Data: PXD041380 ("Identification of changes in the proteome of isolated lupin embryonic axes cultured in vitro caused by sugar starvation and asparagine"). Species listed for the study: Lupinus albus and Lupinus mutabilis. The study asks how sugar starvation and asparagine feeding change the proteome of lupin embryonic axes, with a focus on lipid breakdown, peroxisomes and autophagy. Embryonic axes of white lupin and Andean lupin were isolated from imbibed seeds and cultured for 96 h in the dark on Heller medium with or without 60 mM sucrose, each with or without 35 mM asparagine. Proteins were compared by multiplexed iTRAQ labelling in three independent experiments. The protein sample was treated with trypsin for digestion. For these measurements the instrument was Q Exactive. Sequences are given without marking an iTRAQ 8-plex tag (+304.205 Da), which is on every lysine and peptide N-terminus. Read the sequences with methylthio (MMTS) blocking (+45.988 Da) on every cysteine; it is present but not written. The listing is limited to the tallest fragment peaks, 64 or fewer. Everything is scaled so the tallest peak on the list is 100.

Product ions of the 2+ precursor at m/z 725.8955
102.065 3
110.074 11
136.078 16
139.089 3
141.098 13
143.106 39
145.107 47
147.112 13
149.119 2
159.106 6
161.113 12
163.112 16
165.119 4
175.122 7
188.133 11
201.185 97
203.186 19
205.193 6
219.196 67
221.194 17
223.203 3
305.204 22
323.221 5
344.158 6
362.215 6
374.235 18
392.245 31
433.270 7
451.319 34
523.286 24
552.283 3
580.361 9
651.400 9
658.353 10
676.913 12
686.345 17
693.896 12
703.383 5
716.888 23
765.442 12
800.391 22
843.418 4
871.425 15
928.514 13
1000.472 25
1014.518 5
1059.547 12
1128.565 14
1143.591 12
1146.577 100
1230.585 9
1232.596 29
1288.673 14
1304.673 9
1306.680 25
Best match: SMYNAEK
P(correct): 99%
Other contenders: n/a
Modifications: only the fixed ones
Precursor mass error: +1.2 ppm
Share of listed intensity explained: 28%
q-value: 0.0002
Stretches of unproven order: none
Peak annotations: 136.08 = imm(Y), 392.25 = b1, 451.32 = y1, 523.29 = b2, 580.36 = y2, 651.40 = y3, 658.35 = a3, 686.35 = b3, 716.89 = precursor-H2O(2+), 765.44 = y4, 800.39 = b4, 871.43 = b5, 928.51 = y5, 1000.47 = b6, 1059.55 = y6